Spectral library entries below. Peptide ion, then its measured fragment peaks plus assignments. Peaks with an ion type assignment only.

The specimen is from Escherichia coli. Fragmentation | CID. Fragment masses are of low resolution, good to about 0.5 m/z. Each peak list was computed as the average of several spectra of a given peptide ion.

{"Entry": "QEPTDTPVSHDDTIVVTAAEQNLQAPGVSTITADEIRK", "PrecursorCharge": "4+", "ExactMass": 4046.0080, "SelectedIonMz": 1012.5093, "peaks": {"694.1": [35.4, "y13++"], "729.6": [27.3, "y14++"], "793.6": [27.5, "y15++"], "818.6": [7.6, "b15++"], "850.2": [30.7, "y16++"], "868.0": [11.2, "b16++"], "907.2": [40.8, "y17++"], "918.3": [7.8, "b17++"], "954.1": [22.5, "b18++"], "971.2": [46.9, "y18++"], "989.4": [16.0, "b19++"], "1035.5": [21.1, "y19++"], "1053.9": [17.2, "b20++"], "1071.0": [51.4, "y20++"], "1106.8": [36.5, "y21++"], "1118.1": [13.6, "b21++"], "1157.4": [40.9, "y22++"], "1160.0": [34.9, "y33+++"], "1175.2": [7.3, "b22++"], "1207.0": [25.0, "y23++"], "1256.4": [21.5, "y24++"], "1264.3": [100.0, "y36+++"], "1295.7": [13.8, "b24++"], "1331.3": [17.1, "b25++"], "1386.7": [9.6, "y13+"]}}
Confidence in the match: near certain, 98%

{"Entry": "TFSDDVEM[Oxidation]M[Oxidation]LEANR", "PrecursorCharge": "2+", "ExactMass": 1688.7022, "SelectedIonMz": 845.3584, "peaks": {"360.3": [45.8, "y3+"], "489.3": [63.8, "y4+"], "548.3": [13.9, "b5-H2O+"], "566.2": [11.6, "b5+"], "602.3": [33.7, "y5+"], "647.3": [28.6, "b6-H2O+"], "665.3": [11.2, "b6+"], "721.4": [38.7, "y12++"], "749.4": [35.1, "y6+"], "776.4": [15.3, "b7-H2O+"], "794.5": [19.1, "b7+"], "878.4": [11.8, "y7-H2O+"], "896.4": [60.2, "y7+"], "897.5": [23.5, "y7+ isotope"], "1025.4": [100.0, "y8+"], "1026.5": [39.9, "y8+ isotope"], "1088.2": [12.3, "b9+"], "1124.4": [31.0, "y9+"], "1125.5": [13.6, "y9+ isotope"], "1201.3": [22.3, "b10+"], "1202.4": [10.1, "b10+ isotope"], "1239.3": [25.3, "y10+"], "1312.4": [10.3, "b11-H2O+"], "1330.5": [26.6, "b11+"], "1331.3": [18.5, "b11+ isotope"], "1354.5": [15.7, "y11+"], "1355.5": [11.1, "y11+ isotope"], "1383.6": [19.5, "b12-H2O+"], "1401.5": [12.1, "b12+"], "1441.4": [22.4, "y12+"], "1442.5": [21.2, "y12+ isotope"], "1515.4": [17.0, "b13+"]}}
Confidence in the match: near certain, 99%

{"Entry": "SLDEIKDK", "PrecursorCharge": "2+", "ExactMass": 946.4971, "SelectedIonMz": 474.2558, "peaks": {"173.2": [36.0, "a2+"], "201.1": [11.5, "b2+"], "244.1": [2.6, "y2-H2O+"], "262.2": [7.5, "y2+"], "316.1": [8.9, "b3+"], "374.4": [25.6, "y6++"], "390.3": [8.9, "y3+"], "427.2": [3.1, "b4-H2O+"], "431.0": [10.0, "y7++"], "445.1": [6.3, "b4+"], "465.5": [38.6, "prec-H2O++"], "503.3": [14.6, "y4+"], "504.4": [6.1, "y4+ isotope"], "540.2": [2.1, "b5-H2O+"], "614.4": [4.8, "y5-H2O+"], "615.5": [2.3, "y5-H2O+ isotope"], "632.4": [17.4, "y5+"], "633.5": [4.7, "y5+ isotope"], "747.4": [100.0, "y6+"], "748.4": [31.3, "y6+ isotope"], "783.3": [2.4, "b7-H2O+"], "801.3": [14.9, "b7+"], "802.4": [5.4, "b7+ isotope"]}}
Confidence in the match: near certain, 99%

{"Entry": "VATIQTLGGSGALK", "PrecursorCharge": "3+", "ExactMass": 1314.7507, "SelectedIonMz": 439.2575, "peaks": {"171.1": [4.5, "b2+"], "355.4": [28.9, "b7-H2O++"], "364.4": [22.2, "b7++"], "388.3": [7.4, "y4+"], "393.0": [11.2, "b8++"], "513.3": [4.6, "b5+"], "532.3": [15.6, "y6+"], "533.2": [4.7, "y6+ isotope"], "564.5": [31.3, "y12-H2O++"], "589.3": [100.0, "y7+"], "590.3": [22.6, "y7+ isotope"], "596.3": [17.5, "b6-H2O+"], "614.3": [27.3, "b6+"], "615.4": [7.2, "b6+ isotope"], "702.4": [2.6, "y8+"], "727.5": [5.0, "b7+"]}}
Confidence in the match: near certain, 99%

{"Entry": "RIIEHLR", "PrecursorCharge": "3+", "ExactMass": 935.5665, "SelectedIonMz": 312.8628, "peaks": {"110.2": [15.7, "imm(H)"], "175.1": [18.6, "y1+"], "213.2": [41.6, "y3++"], "242.2": [9.3, "a2+"], "268.8": [10.1, "y4-H2O++"], "270.3": [29.4, "b2+"], "288.3": [100.0, "y2+"], "325.4": [24.3, "b5++ or y5-H2O++"], "355.4": [13.2, "a3+"], "383.4": [49.1, "b3+"], "384.4": [8.9, "b3+ isotope"], "425.3": [60.9, "y3+"], "512.3": [47.6, "b4+"], "513.3": [11.7, "b4+ isotope"], "554.3": [11.3, "y4+"], "555.4": [4.0, "y4+ isotope"], "667.5": [2.7, "y5+"]}}
Confidence in the match: near certain, 99%